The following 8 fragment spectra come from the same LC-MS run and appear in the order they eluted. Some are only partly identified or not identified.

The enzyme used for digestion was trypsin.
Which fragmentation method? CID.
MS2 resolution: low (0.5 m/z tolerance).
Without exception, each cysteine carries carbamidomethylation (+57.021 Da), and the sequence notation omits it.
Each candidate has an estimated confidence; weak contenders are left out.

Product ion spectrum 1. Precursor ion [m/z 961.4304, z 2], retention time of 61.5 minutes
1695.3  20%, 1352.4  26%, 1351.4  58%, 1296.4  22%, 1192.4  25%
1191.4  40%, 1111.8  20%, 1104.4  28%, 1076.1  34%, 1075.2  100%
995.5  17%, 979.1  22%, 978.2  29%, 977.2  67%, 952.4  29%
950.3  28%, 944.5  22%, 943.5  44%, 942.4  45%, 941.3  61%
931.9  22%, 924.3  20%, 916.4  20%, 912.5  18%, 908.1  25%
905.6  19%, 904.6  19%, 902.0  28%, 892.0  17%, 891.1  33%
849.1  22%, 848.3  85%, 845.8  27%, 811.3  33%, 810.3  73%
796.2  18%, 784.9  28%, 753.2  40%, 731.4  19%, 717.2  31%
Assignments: {"731.4": "y12-18^2 or b6", "753.2": "y6", "810.3": "y7", "811.3": "y7 M+1", "848.3": "y14^2", "924.3": "y8-17", "941.3": "y8", "942.4": "y8 M+1", "952.4": "parent-18^2", "1104.4": "y9", "1191.4": "y10", "1192.4": "y10 M+1", "1351.4": "y11", "1352.4": "y11 M+1"}
Possible identities:
#1 LLSQ(+0.98)QCSYMGGCFLEK | 55%
#2 LLSQQ(+0.98)CSYMGGCFLEK | 35%
#3 LLSQQCSYMGGCFLEK as its M+1 isotope | 5%

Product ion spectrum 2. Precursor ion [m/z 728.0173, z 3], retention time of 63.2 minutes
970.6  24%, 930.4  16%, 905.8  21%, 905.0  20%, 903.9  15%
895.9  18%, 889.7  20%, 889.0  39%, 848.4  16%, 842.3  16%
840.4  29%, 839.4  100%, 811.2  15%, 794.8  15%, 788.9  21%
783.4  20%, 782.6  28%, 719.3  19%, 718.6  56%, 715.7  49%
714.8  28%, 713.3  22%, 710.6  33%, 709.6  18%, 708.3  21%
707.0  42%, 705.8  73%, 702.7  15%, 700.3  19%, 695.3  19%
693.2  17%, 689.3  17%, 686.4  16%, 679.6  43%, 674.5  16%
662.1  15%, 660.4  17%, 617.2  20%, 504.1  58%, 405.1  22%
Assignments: {"405.1": "y3", "504.1": "y4 or b4", "617.2": "y5", "662.1": "b12^2", "674.5": "y11^2", "702.7": "y12^2", "713.3": "y6-17", "788.9": "y14^2", "839.4": "y15^2 or b15^2", "842.3": "y7-17", "889.0": "b16^2", "895.9": "y16^2", "930.4": "y8"}
Possible identities:
#1 YQVITN(+0.98)GGQCEAELIVEEK as its M+1 isotope | 90%
Modified residues: deamidation on N6; Calculated monoisotopic mass: 2180.0307 Da

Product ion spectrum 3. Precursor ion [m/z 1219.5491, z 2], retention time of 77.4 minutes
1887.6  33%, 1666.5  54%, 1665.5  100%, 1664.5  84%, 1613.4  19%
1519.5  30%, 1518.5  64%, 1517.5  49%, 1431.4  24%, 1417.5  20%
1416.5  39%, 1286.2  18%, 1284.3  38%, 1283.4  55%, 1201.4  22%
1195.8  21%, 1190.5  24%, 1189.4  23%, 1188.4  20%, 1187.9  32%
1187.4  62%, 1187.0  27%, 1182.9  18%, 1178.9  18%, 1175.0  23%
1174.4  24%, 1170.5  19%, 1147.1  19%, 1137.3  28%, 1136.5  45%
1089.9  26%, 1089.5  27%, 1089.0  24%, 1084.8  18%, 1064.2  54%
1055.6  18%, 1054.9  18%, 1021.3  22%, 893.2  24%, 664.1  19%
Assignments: {"664.1": "y5", "893.2": "y7", "1021.3": "y8", "1136.5": "y9", "1137.3": "y9 M+1", "1175.0": "y21-18^2", "1283.4": "y10", "1284.3": "y10 M+1", "1517.5": "y12", "1664.5": "y13", "1665.5": "y13 M+1", "1887.6": "b18"}
Possible identities:
#1 AGAEGSSN(+0.98)VFSM(+15.99)FDQTQIQEFK | 35%
#2 AGAEGSSNVFSM(+15.99)FDQTQIQEFK as its M+1 isotope | 30%
#3 AGAEGSSNVFSM(+15.99)FDQ(+0.98)TQIQEFK | 10%

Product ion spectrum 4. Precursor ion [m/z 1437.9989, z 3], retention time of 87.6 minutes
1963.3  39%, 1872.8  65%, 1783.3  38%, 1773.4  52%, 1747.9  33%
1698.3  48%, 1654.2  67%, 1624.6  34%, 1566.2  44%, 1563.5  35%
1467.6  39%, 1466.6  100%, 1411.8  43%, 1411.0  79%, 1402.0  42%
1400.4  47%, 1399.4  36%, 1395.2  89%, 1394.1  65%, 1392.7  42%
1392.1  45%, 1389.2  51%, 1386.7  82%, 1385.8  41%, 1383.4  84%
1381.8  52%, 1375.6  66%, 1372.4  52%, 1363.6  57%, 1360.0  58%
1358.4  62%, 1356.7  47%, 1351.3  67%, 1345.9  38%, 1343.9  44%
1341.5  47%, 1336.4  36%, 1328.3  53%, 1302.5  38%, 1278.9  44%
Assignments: -
Possible identities: none found

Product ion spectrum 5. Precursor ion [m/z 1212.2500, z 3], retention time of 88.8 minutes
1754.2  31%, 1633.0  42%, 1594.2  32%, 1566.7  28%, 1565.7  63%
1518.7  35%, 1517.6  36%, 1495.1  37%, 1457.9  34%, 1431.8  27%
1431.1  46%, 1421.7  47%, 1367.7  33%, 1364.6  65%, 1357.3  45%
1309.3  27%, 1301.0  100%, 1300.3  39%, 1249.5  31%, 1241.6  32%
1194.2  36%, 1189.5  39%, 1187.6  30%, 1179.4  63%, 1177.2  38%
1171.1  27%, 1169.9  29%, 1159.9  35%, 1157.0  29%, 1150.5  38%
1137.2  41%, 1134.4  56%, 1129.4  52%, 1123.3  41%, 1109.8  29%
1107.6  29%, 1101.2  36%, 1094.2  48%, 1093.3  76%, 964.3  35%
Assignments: {"964.3": "y8 or y17^2", "1241.6": "y11", "1300.3": "y23^2", "1457.9": "b25^2"}
Possible identities:
#1 KIEFEQFLPMMQAISNNKDQGGYEDFVEGLR as its M+1 isotope | 45%

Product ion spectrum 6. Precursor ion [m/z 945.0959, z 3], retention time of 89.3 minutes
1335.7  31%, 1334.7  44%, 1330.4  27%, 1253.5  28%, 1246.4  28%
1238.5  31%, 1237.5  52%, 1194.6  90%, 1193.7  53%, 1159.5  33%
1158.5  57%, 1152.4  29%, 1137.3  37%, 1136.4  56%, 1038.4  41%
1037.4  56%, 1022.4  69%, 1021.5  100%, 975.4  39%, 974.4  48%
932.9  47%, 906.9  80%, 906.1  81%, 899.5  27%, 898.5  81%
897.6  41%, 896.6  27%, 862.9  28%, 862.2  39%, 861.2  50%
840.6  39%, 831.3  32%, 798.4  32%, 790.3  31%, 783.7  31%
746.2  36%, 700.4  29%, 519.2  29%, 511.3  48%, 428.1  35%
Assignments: {"519.2": "y8^2", "790.3": "b13^2", "862.9": "y21-18^3", "898.5": "b15^2", "1037.4": "y8", "1038.4": "y8 M+1", "1152.4": "y9", "1246.4": "b10", "1253.5": "y10"}
Possible identities:
#1 LDWSHNFTNMLGYTDPQFTELM(+15.99)R as its M+1 isotope | 45%

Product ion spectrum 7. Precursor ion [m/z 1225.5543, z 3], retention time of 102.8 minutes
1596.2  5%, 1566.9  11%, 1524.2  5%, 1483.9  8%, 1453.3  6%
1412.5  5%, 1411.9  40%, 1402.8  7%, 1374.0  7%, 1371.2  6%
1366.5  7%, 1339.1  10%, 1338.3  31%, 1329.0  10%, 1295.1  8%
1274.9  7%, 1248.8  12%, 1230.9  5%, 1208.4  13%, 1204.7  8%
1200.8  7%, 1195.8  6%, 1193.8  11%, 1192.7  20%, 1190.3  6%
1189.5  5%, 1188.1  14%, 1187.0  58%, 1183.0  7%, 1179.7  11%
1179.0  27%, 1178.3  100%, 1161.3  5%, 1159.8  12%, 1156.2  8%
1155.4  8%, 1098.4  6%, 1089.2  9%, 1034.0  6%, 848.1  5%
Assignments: {"1034.0": "y17^2", "1089.2": "y18-18^2", "1155.4": "y19^2", "1178.3": "b21^2", "1183.0": "y30^3", "1192.7": "y10", "1193.8": "y10 M+1", "1338.3": "y22^2", "1366.5": "b25-98^2", "1402.8": "y23-18^2", "1411.9": "y23^2", "1596.2": "y27-98^2"}
Possible identities:
#1 AGAEGSS(+79.97)NVFSMFDQTQIQEFKEAFTVIDQNR | 45%
#2 AGAEGS(+79.97)SNVFSMFDQTQIQEFKEAFTVIDQNR | 40%
Too few site-determining ions to place the modification firmly.

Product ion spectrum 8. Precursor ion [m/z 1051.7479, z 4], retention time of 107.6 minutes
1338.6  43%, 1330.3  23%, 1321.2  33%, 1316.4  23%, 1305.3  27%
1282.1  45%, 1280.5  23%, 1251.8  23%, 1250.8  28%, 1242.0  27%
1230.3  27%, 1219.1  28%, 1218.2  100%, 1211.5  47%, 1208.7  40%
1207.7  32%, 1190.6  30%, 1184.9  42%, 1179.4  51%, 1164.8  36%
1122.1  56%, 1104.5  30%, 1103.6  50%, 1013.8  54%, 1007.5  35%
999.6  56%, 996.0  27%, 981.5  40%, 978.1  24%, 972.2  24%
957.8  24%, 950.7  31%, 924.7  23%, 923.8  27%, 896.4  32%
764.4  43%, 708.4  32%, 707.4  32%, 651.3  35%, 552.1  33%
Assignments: {"552.1": "y4", "651.3": "y5", "764.4": "y6", "923.8": "y16^2", "981.5": "y17^2", "999.6": "b18^2", "1103.6": "y19^2", "1179.4": "b21^2", "1207.7": "b22^2", "1242.0": "b23-18^2", "1282.1": "y22^2", "1316.4": "y10", "1330.3": "b25^2", "1338.6": "y23^2"}
Possible identities:
#1 MLGQTPTKEELDAIIEEVDEDGSGTIDFEEFLVM(+15.99)MVR as its M+1 isotope | 80%